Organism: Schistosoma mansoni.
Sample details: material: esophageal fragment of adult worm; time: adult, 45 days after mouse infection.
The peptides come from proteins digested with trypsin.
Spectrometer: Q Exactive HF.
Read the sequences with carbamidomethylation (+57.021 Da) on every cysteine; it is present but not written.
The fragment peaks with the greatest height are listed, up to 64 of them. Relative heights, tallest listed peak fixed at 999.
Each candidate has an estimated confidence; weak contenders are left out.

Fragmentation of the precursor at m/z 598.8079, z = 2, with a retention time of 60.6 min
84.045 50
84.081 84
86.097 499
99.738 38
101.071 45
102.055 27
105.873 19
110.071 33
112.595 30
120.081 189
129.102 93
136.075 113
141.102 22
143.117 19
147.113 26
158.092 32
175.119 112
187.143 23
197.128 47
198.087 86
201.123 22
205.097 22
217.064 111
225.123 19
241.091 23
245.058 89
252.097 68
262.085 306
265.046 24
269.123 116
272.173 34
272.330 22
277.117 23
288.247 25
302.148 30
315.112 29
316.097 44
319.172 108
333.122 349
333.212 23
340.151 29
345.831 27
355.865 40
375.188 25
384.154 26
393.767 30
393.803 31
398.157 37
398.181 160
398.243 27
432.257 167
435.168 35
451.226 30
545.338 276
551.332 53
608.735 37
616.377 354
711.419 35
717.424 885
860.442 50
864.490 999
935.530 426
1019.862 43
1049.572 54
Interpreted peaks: 864.490 is y8, 717.424 is y7, 86.097 is immonium L/I, 935.530 is y9, 616.377 is y6, 333.122 is b3, 262.085 is b2, 545.338 is y5, 120.081 is immonium F, 432.257 is y4, 269.123 is b3-CH4SO, 175.119 is y1, 319.172 is y3, 245.058 is b2-NH3, 198.087 is b2-CH4SO, 1049.572 is y10, 316.097 is b3-NH3, 158.092 is y1-NH3, 302.148 is y3-NH3, 315.112 is b3-H2O, 201.123 is int LS
Potential peptides:
  M[Oxidation]NAFTALLSGR - high, 99%
Monoisotopic mass: 1195.6019 Da | Explained intensity: 74% | Observed mass: 1195.601 Da | Residues whose order the peaks leave open: S9-G10